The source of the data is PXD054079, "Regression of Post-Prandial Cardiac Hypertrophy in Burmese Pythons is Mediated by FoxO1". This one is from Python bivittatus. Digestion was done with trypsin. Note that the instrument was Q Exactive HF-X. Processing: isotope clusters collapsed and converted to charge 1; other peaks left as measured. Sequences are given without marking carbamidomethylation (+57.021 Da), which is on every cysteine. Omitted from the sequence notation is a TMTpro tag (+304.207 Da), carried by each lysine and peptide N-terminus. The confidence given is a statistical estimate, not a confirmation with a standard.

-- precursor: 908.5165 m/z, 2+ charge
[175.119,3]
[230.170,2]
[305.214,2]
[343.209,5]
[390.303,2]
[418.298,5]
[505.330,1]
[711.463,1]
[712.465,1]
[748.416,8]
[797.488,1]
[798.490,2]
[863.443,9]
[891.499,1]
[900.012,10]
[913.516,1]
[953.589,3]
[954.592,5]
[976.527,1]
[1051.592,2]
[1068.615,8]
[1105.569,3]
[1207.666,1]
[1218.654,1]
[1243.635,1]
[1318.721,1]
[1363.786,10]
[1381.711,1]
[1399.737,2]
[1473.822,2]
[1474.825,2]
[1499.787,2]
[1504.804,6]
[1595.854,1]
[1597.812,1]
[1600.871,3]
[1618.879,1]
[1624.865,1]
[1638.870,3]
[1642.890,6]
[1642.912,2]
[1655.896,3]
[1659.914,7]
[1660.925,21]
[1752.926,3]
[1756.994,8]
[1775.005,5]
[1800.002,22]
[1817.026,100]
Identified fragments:
mz,ion
863.443,b5
1068.615,y9
748.416,b4
418.298,b1
343.209,y3
1105.569,b7
953.589,y8
175.119,y1
1051.592,y9-NH3
390.303,a1
1474.825,b10 isotope
1473.822,b10
305.214,intact tag
505.330,b2
1381.711,y12-NH3
1218.654,b8
711.463,y6
976.527,b6
Candidate: LSQDDLEIVRPAR
Confidence: 0.99
Other possibilities: none
Mass error: +0.5 ppm
Share of listed intensity explained: 20%
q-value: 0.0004
Protein: Titin (TTN, A0A9F5I8Y1)
Location: 31350-31362
Species: Python bivittatus